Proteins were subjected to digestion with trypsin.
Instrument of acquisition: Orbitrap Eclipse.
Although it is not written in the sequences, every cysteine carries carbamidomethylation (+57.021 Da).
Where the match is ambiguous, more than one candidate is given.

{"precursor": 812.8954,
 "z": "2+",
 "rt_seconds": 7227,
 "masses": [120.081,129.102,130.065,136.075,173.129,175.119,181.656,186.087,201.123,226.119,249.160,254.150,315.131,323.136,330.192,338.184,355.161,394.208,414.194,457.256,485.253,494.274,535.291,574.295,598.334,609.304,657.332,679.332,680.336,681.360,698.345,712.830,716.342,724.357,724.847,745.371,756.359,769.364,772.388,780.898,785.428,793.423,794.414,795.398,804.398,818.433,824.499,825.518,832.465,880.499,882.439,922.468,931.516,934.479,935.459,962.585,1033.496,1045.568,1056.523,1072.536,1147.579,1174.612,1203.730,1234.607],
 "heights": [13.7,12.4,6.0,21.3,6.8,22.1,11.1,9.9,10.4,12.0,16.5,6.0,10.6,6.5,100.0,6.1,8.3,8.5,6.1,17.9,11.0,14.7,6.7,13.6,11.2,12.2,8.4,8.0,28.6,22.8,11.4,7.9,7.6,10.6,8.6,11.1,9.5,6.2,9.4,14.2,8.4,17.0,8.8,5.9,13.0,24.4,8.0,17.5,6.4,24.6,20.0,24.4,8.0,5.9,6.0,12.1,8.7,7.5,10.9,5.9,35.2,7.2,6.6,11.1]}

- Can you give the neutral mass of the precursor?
  1623.776 Da; that is (m/z − 1.00728) times 2.

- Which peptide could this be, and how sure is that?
  ISADENLHM(+15.99)IFYR [confident, 99%]

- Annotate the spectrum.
  - Imm-F, 120.08
- Imm-Y, 136.08
- a2, 173.13
- y1, 175.12
- b2, 201.12
- b3-H2O, 254.15
- y2, 338.18
- y3, 485.25
- y4, 598.33
- y11²⁺, 712.83
- y12-CH4SO²⁺, 724.36
- y5, 745.37
- y12²⁺, 756.36
- p-CH4SO²⁺, 780.90
- y6-CH4SO, 818.43
- y6, 882.44
- y7-CH4SO, 931.52
Probable second peptide in the scan: ANEVGVDEFAGLSPQELADYVGR/3 at m/z 812.73, with b2 186.09, b3 315.13, y4 494.27, y5 609.30, y6 680.34, y7 793.42, y8 922.47, y10 1147.58, y11 1234.61